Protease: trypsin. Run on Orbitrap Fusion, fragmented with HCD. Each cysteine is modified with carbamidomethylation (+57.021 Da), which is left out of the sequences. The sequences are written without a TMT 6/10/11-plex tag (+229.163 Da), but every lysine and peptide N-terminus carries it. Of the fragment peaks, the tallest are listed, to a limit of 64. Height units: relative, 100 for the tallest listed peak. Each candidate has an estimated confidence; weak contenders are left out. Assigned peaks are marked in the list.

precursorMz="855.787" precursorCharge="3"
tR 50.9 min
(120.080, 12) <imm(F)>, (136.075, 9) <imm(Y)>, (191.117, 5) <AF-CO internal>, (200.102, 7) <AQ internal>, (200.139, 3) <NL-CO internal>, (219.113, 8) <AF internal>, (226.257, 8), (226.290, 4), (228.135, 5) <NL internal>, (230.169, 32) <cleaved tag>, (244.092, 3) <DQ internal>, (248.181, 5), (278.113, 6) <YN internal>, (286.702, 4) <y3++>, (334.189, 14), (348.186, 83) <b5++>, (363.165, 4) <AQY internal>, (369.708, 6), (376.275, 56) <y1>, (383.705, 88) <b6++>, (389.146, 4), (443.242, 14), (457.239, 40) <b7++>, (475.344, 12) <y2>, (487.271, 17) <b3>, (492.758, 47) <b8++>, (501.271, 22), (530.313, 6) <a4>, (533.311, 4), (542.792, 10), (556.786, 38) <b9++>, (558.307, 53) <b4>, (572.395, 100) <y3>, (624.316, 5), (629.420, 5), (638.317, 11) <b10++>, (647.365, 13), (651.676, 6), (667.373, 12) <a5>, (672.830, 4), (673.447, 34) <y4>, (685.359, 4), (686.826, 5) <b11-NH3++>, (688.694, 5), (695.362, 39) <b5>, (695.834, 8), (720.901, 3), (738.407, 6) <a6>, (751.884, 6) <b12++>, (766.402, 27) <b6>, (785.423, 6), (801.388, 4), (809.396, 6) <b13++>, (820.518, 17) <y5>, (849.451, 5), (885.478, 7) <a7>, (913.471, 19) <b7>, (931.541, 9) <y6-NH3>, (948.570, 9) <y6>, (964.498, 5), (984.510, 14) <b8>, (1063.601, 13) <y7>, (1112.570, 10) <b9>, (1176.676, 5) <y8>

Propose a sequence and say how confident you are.
EGAAHAFAQYNLDQFTPVK [near certain]

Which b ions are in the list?
b3, b4, b5, b6, b7, b8, b9, b10, b12 and b13.